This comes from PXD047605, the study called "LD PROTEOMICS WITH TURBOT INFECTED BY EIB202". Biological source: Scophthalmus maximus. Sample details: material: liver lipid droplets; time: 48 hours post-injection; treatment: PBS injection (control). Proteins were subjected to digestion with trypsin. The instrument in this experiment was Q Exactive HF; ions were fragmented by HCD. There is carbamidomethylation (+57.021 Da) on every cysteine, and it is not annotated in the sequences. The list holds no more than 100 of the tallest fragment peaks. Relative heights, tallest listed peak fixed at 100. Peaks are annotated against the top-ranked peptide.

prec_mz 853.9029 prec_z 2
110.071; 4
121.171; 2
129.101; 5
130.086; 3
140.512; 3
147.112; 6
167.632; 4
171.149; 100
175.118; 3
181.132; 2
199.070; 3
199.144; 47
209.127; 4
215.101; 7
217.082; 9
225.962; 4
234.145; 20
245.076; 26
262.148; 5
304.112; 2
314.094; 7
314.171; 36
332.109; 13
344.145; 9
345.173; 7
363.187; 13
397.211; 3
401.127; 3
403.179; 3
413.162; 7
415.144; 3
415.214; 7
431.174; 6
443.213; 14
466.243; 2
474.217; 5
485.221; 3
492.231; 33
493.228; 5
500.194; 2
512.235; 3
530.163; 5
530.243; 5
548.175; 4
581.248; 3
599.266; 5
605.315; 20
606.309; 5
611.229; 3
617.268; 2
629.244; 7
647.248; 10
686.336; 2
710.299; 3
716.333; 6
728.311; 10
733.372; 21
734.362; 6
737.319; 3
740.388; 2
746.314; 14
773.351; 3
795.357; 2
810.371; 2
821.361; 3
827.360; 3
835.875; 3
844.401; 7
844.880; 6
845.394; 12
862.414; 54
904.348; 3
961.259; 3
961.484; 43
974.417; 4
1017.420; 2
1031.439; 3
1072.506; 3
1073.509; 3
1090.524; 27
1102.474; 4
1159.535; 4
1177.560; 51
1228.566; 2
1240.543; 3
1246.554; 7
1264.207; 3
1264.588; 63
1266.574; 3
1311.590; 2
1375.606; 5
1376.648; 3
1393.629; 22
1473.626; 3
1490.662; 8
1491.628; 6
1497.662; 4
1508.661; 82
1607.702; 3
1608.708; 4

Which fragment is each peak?
129.101 (y1-H2O), 130.086 (y1-NH3), 147.112 (y1), 171.149 (a2), 181.132 (b2-H2O), 199.070 (internal ES-H2O), 199.144 (b2), 215.101 (internal VD), 217.082 (internal ES), 234.145 (y2), 245.076 (internal DE), 304.112 (internal ESS), 314.171 (b3), 332.109 (internal DES), 344.145 (internal VDE), 345.173 (y3-H2O), 363.187 (y3), 403.179 (internal SSEV), 431.174 (internal VDES), 443.213 (b4), 474.217 (y4-H2O), 492.231 (y4), 512.235 (b5-H2O), 530.243 (b5), 599.266 (b6-H2O), 605.315 (y5), 617.268 (b6), 728.311 (b7-H2O), 733.372 (y6), 746.314 (b7), 795.357 (y14-H2O^2), 844.401 (y7-H2O), 845.394 (b8), 862.414 (y7), 961.484 (y8), 974.417 (b9), 1072.506 (y9-H2O), 1073.509 (y9-NH3), 1090.524 (y9), 1102.474 (b10), 1159.535 (y10-H2O), 1177.560 (y10), 1264.588 (y11), 1375.606 (y12-H2O), 1393.629 (y12), 1490.662 (y13-H2O), 1491.628 (y13-NH3), 1508.661 (y13)

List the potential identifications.
VVDESSEVEQIEESK (0.99)

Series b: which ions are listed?
b2, b3, b4, b5, b6, b7, b8, b9 and b10.

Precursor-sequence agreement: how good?
The expected m/z is 853.9020, making the error +1.1 ppm.

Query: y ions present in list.
y1, y2, y3, y4, y5, y6, y7, y8, y9, y10, y11, y12 and y13.

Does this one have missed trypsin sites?
No, none.